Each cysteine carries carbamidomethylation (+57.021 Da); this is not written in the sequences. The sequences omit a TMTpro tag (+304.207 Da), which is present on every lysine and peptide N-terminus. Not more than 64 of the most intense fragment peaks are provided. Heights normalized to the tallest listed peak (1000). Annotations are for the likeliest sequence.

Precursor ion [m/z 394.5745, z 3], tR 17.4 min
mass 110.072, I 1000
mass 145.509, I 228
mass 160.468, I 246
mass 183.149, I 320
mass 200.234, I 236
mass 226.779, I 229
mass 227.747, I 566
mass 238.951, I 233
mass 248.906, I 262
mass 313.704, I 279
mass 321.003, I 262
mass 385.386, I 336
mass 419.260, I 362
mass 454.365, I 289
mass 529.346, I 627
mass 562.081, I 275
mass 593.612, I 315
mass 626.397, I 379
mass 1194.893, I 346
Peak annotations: 110.072 imm H, 313.704 y_5++, 419.260 b_1, 529.346 y_4, 626.397 y_5
Candidates, best first:
#1 NHPLQIR 90%
Theoretical neutral mass: 1180.7001 Da | Mass error: +1.3 ppm | Explained intensity: 39% | Backbone bonds with an ion: 3 of 6 | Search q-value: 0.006 | Species: Homo sapiens | Precursor neutral mass: 1180.702 Da | Residues the ladder does not order: L4-R7

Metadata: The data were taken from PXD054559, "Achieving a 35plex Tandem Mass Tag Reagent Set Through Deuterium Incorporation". organism=Homo sapiens. Experimental condition: material: cells. Proteins were proteolysed with trypsin. Ions fragmented via HCD.